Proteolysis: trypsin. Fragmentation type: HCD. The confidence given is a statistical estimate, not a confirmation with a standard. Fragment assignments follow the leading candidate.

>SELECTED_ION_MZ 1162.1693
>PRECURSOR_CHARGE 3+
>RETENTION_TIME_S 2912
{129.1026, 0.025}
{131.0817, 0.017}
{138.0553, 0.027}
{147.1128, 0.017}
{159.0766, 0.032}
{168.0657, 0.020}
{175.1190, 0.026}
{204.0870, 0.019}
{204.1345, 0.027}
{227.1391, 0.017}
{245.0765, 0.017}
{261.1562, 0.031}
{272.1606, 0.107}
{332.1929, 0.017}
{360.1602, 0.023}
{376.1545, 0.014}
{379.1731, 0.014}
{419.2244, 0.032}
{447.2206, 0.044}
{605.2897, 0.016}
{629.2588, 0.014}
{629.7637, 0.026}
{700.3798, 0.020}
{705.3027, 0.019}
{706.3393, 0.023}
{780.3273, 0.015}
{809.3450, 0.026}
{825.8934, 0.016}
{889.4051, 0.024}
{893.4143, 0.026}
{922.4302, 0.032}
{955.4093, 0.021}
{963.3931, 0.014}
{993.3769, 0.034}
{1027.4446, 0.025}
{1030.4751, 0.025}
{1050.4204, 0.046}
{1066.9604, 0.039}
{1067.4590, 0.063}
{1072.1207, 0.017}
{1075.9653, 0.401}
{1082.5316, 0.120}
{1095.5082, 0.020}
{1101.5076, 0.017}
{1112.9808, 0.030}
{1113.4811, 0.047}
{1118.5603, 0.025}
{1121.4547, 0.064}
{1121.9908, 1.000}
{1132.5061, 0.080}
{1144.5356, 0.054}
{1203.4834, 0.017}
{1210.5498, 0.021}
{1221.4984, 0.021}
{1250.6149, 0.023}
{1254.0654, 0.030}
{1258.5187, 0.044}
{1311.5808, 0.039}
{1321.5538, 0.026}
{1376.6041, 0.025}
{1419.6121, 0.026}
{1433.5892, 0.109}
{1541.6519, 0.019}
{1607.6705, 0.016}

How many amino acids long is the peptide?
34 amino acid residues.

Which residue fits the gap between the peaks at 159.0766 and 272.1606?
Peak-to-peak difference 113.0840; matches leucine or isoleucine (L/I), residue mass 113.0841.

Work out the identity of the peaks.
147.1128: y1 +K, 204.1345: y2 +G, 261.1562: y3 +G, 131.0817: y3^2, 447.2206: y5 +GE, 705.3027: y7 +EE, 963.3931: y9 +EE, 1050.4204: y10 +S, 1121.4547: y11 +A, 1258.5187: y12 +H, 629.7637: y12^2, 955.4093: y18^2, 1027.4446: y20^2 +GS, 1075.9653: y21^2 +P, 1132.5061: y22^2 +I, 1210.5498: y24^2 +GV, 1254.0654: y25^2 +S, 1311.5808: y26^2 +D, 1419.6121: y28^2 +SE, 1541.6519: y30^2 +DE, 159.0766: b2 +SA, 272.1606: b3 +L, 1221.4984: b12, 129.1026: y1-18, 1066.9604: y21-18^2, 1067.4590: y21-17^2, 629.2588: b6-18, 1203.4834: b12-18, 360.1602: internal LMD, 379.1731: internal PGSH

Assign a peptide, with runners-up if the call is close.
SALMDESEDSGVIPGSHSENALHASEEEEGEGGK - very strong

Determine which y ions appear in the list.
y1, y2, y3, y5, y7, y9, y10, y11, y12, y18, y20, y21, y22, y24, y25, y26, y28 and y30.

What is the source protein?
Serine/threonine-protein kinase D2 (PRKD2, Q9BZL6), residues 338 to 371.